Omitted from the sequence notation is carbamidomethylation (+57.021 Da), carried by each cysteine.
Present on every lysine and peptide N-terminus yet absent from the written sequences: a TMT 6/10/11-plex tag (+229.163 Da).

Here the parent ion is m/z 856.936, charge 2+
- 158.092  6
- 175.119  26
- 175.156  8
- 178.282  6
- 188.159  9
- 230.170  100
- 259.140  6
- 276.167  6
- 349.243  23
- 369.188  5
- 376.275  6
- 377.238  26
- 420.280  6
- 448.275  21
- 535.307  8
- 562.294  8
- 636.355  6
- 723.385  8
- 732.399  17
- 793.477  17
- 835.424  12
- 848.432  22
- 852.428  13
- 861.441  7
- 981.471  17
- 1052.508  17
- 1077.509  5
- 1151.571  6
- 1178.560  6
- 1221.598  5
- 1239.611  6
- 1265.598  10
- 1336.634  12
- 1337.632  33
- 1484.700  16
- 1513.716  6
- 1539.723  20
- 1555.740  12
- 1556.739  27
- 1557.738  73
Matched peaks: 175.119 = y1 +R, 276.167 = y2 +T, 562.294 = y5 +SAQ, 732.399 = y7 +AV, 861.441 = y8 +E, 1077.509 = y10 +SE, 1178.560 = y11 +T, 1265.598 = y12 +S, 1336.634 = y13 +A, 377.238 = b1 +F, 448.275 = b2 +A, 535.307 = b3 +S, 636.355 = b4 +T, 723.385 = b5 +S, 852.428 = b6 +E, 981.471 = b7 +E, 1052.508 = b8 +A, 1151.571 = b9 +V, 158.092 = y1-NH3, 259.140 = y2-NH3, 349.243 = a1, 420.280 = a2, 230.170 = cleaved tag
Leading candidate: FASTSEEAVSAQTR, very strong, 99%
Theoretical neutral mass: 1711.8580 Da; Bond coverage: 11 of 13; Measured neutral mass: 1711.857 Da; Order not fixed by the main ion series: S10-Q12

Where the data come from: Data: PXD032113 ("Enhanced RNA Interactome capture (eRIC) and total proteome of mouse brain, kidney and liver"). Biological source: Mus musculus. Protease: trypsin. Mass spectrometer: Orbitrap Fusion Lumos.